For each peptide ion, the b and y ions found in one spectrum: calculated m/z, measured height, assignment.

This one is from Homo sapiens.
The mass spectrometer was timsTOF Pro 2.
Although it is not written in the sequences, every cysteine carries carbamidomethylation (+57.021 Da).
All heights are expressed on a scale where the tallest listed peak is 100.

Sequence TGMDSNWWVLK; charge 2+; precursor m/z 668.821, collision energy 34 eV
260.1969 [100] <y2>
290.1169 [45] <b3>
359.2653 [49] <y3>
405.1439 [92] <b4>
545.3446 [31] <y4>
731.4239 [45] <y5>
845.4669 [42] <y6>
932.4988 [96] <y7>
1047.5258 [32] <y8>
1178.5663 [14] <y9>

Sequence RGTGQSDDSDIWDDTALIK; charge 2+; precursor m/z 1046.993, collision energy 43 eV
260.1969 [100] <y2>
587.2896 [82] <b6>
660.3926 [45] <y6>
702.3165 [30] <b7>
817.3435 [25] <b8>
1019.4025 [59] <b10>

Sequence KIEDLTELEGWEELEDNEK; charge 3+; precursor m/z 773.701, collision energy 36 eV
276.1554 [54] <y2>
371.2289 [65] <b3>
390.1983 [77] <y3>
415.2187 [85] <b7++>
471.7608 [32] <b8++>
486.2558 [56] <b4>
505.2253 [62] <y4>
536.2820 [92] <b9++>
564.7928 [64] <b10++>
599.3399 [14] <b5>
624.7726 [29] <y10++>
634.2679 [87] <y5>
657.8325 [85] <b11++>
689.2939 [69] <y11++>
700.3876 [15] <b6>
747.3519 [100] <y6>
786.8751 [67] <b13++>
810.3572 [13] <y13++>
829.4302 [95] <b7>
876.3945 [13] <y7>
942.5142 [19] <b8>
1005.4371 [58] <y8>
1022.4733 [64] <b17++>
1071.5569 [31] <b9>
1128.5782 [13] <b10>

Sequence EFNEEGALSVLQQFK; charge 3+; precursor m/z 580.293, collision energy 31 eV
294.1812 [100] <y2>
422.2398 [70] <y3>
425.2451 [89] <y7++>
481.7871 [65] <y8++>
520.2038 [50] <b4>
550.2984 [50] <y4>
649.2464 [19] <b5>
663.3824 [93] <y5>
706.2679 [46] <b6>
762.4509 [20] <y6>
777.3050 [54] <b7>
849.4829 [85] <y7>
890.3890 [44] <b8>
962.5670 [78] <y8>

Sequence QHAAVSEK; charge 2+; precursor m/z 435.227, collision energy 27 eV
266.1248 [51] <b2>
276.1554 [34] <y2>
337.1619 [61] <b3>
363.1874 [84] <y3>
408.1990 [67] <b4>
462.2558 [27] <y4>
507.2674 [14] <b5>
533.2930 [67] <y5>
604.3301 [100] <y6>
723.3420 [12] <b7>
741.3890 [30] <y7>

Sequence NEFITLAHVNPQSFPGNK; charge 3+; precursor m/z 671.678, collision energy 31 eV
244.0928 [12] <b2>
391.1612 [40] <b3>
415.2299 [9] <y4>
648.3282 [38] <y12++>
649.3304 [10] <y6>
755.3940 [100] <y14++>
811.9361 [21] <y15++>
874.4418 [21] <y8>
885.4703 [42] <y16++>
988.4847 [25] <y9>

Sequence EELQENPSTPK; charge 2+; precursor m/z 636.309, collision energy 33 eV
244.1656 [76] <y2>
259.0925 [59] <b2>
345.2133 [71] <y3>
372.1765 [64] <b3>
500.2351 [97] <b4>
529.2980 [90] <y5>
629.2777 [17] <b5>
643.3409 [93] <y6>
743.3206 [64] <b6>
772.3835 [67] <y7>
900.4421 [100] <y8>
1013.5262 [88] <y9>
1142.5688 [66] <y10>

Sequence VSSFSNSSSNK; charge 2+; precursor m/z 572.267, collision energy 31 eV
261.1557 [78] <y2>
348.1877 [36] <y3>
435.2198 [49] <y4>
522.2518 [18] <y5>
622.2831 [33] <b6>
636.2947 [34] <y6>
723.3268 [100] <y7>
870.3952 [16] <y8>
957.4272 [70] <y9>
997.4221 [51] <b10>
1044.4592 [14] <y10>

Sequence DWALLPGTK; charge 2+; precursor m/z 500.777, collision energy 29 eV
302.1135 [63] <b2>
305.1819 [100] <y3>
402.2347 [70] <y4>
628.4028 [58] <y6>
699.4399 [38] <y7>